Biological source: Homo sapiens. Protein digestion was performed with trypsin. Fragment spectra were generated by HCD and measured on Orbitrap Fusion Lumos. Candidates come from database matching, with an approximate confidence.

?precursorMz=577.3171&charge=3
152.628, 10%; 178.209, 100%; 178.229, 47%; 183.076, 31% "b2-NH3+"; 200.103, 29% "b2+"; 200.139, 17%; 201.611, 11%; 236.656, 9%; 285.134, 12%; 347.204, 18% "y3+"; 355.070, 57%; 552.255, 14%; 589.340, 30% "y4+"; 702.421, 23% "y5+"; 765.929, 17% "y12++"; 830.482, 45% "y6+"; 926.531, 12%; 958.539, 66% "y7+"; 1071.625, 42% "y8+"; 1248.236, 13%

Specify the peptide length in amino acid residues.
Peptide length = 14 residues.

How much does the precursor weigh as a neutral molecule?
Take the m/z, subtract 1.00728, multiply what remains by 3, and you get 1728.929 Da.

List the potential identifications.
{"AQMTNILQQIK(gg)TAR": "very high, 99%"}

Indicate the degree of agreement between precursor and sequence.
The calculated m/z comes out at 577.3174, for an error of -0.6 ppm.

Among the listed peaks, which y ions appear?
y3, y4, y5, y6, y7, y8 and y12.

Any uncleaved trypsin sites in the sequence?
None present.